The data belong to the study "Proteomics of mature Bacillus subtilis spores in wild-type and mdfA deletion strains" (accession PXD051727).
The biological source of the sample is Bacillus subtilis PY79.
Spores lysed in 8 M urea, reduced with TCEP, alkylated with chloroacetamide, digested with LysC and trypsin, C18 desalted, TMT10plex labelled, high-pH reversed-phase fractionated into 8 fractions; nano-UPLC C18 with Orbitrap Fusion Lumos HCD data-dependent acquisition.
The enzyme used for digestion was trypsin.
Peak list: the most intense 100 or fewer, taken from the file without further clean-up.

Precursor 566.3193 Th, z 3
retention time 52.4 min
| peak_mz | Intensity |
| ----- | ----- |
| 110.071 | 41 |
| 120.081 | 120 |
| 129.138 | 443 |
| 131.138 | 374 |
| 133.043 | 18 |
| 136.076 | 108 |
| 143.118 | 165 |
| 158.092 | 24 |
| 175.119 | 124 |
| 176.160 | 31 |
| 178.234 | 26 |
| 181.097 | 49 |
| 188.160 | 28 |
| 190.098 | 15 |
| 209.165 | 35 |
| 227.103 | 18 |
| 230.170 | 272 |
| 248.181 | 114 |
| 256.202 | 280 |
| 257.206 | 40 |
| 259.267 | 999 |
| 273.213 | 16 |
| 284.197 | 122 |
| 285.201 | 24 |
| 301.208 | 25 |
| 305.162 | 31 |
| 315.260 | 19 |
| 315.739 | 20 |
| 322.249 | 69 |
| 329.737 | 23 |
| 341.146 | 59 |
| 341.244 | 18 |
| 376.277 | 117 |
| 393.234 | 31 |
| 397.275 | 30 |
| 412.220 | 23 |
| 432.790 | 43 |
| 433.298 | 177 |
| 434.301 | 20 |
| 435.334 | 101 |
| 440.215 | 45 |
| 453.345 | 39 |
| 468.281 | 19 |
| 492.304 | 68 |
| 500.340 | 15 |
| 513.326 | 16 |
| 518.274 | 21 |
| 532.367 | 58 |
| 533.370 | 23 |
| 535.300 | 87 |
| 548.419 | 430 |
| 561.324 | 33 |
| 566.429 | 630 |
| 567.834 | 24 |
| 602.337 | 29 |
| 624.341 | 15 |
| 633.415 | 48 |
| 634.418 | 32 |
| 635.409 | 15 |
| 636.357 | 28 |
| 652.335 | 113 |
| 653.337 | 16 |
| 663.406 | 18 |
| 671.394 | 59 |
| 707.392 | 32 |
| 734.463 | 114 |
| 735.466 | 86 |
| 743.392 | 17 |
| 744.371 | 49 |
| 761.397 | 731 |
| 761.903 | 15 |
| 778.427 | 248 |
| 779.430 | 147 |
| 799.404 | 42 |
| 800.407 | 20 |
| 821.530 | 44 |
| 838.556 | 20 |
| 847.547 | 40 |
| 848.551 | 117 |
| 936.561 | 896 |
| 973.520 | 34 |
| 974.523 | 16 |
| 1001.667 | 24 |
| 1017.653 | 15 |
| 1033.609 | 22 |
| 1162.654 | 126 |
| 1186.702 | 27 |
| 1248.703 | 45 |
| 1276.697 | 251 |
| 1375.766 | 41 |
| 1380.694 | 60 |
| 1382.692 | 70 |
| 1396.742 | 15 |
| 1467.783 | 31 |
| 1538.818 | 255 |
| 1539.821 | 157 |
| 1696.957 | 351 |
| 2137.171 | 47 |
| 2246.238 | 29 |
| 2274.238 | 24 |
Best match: (tmt)-AK(tmt)YDPENVFR
Reliability: firm, 99%
Next best: none
Chemical formula: C72[13C]8H123N17[15N]2O21
Calculated monoisotopic mass: 1695.9350 Da
Intensity explained: 39%
Bonds covered: 9 of 9
Source protein: Uncharacterized FAD-linked oxidoreductase YvdP (yvdP, O06997)
Taxon: Bacillus subtilis
Precursor neutral mass: 1695.936 Da
Residues the ladder does not order: none
Peaks accounted for: 175.12 (y1), 535.30 (y4), 761.40 (y6), 1396.74 (y9), 301.21 (b1), 329.74 (b2 2+), 821.53 (b3), 936.56 (b4), 1033.61 (b5), 1162.65 (b6), 1276.70 (b7), 1375.77 (b8), 158.09 (y1-NH3), 305.16 (y2-NH3), 518.27 (y4-NH3), 743.39 (y6-H2O), 744.37 (y6-NH3), 273.21 (a1), 1248.70 (a7), 341.15 (int(PEN)), 440.22 (int(PENV)), 636.36 (int(K(tmt)YD)), 120.08 (F immonium), 136.08 (Y immonium), 230.17 (intact tag), 129.14 (tag reporter), 131.14 (tag reporter)